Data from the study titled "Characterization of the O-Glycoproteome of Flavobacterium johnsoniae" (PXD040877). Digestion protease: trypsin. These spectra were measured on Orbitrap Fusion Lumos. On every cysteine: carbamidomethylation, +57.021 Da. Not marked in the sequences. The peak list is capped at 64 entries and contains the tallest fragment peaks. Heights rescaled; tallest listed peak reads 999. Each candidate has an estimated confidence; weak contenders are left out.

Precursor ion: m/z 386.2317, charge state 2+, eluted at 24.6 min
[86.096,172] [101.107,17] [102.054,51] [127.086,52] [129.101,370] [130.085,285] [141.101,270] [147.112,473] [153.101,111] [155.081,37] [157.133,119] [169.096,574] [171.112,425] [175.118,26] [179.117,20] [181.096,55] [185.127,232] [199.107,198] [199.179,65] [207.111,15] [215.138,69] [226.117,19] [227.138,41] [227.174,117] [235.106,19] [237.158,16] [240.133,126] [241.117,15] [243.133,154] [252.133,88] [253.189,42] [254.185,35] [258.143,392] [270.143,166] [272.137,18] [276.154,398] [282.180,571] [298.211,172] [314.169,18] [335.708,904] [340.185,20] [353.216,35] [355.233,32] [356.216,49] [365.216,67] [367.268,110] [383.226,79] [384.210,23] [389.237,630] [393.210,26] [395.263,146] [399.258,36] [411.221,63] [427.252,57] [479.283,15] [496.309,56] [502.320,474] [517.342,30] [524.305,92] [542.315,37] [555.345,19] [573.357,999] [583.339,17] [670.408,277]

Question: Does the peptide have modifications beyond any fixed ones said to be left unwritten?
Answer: No modification to report.

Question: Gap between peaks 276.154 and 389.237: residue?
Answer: The residue mass of leucine or isoleucine (L/I) is 113.084, which matches the gap of 113.083.

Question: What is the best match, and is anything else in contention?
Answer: TPAILEK - very high

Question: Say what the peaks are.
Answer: 86.096 imm L/I | 101.107 imm K | 102.054 imm E | 129.101 y1-H2O | 130.085 y1-NH3 | 141.101 int(PA-CO) | 147.112 y1 | 157.133 int(AI-CO) | 169.096 int(PA) | 171.112 a2 | 181.096 b2-H2O | 185.127 int(AI) | 199.107 b2 | 199.179 int(IL-CO) | 215.138 int(LE-CO) | 227.174 int(IL) | 243.133 int(LE) | 252.133 b3-H2O | 258.143 y2-H2O | 270.143 b3 | 276.154 y2 | 282.180 int(PAI) | 298.211 int(AIL) | 335.708 y6++ | 355.233 a4 | 356.216 int(ILE) | 365.216 b4-H2O | 383.226 b4 | 389.237 y3 | 395.263 int(PAIL) | 427.252 int(AILE) | 496.309 b5 | 502.320 y4 | 524.305 int(PAILE) | 555.345 y5-H2O | 573.357 y5 | 670.408 y6

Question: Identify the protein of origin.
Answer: Phospholipase/Carboxylesterase (Fjoh_2447, A5FH45), residues 178 to 184.

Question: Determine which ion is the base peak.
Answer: m/z 573.357 = y5; the last 5 residues (AILEK), charge 1+.

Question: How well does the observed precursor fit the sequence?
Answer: m/z calculated: 386.2342. Resulting error: -6.4 ppm.